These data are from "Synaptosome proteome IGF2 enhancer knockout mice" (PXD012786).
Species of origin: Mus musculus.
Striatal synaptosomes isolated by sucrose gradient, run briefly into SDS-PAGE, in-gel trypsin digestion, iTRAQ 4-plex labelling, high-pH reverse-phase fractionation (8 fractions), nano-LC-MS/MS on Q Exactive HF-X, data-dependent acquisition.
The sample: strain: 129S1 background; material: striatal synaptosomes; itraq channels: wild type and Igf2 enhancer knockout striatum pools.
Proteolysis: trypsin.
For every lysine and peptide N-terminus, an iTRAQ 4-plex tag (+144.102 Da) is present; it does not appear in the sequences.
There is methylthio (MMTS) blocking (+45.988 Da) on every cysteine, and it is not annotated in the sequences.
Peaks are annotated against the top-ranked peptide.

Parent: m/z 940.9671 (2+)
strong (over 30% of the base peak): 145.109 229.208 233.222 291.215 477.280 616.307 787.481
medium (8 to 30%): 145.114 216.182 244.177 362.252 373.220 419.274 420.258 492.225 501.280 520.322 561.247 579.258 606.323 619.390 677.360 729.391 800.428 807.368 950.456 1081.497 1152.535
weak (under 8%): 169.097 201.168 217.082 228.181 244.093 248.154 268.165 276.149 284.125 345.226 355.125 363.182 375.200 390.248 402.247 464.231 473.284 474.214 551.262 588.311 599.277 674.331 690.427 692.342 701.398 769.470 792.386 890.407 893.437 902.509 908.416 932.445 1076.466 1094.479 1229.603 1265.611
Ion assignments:
* 291.215 = y1 +K
* 420.258 = y2 +E
* 477.280 = y3 +G
* 606.323 = y4 +E
* 677.360 = y5 +A
* 792.386 = y6 +D
* 893.437 = y7 +T
* 950.456 = y8 +G
* 1081.497 = y9 +M
* 1152.535 = y10 +A
* 1265.611 = y11 +L
* 244.177 = b1 +V
* 373.220 = b2 +E
* 501.280 = b3 +Q
* 616.307 = b4 +D
* 729.391 = b5 +L
* 800.428 = b6 +A
* 402.247 = y2-H2O
* 588.311 = y4-H2O
* 599.277 = b4-NH3
* 216.182 = a1
* 345.226 = a2
* 473.284 = a3
* 701.398 = a5
* 932.445 = precursor-NH3^2
* 145.109 = tag ion
Putative peptide: VEQDLAMGTDAEGEK [0.90]
Modified residues: only the fixed ones; Molecular formula: C72[13C]6H129N19[15N]2O30S; Calculated monoisotopic mass: 1879.9077 Da; Share of listed intensity explained: 44%; Cleavages seen: 14 of 14; From protein: Syntaxin-binding protein 1 (Stxbp1, O08599); Location: 368-382; Observed mass: 1879.920 Da; Residues whose order the peaks leave open: none
Probably co-isolated: MSESLDTADPAVTGAK (2+), giving y2 362.252, b2 363.182, y3 419.274, b3 492.225, y4 520.322, b4 579.258, y5 619.390, y6 690.427, b5 692.342, y7 787.481, b6 807.368, y8 902.509, b7 908.416, b9 1094.479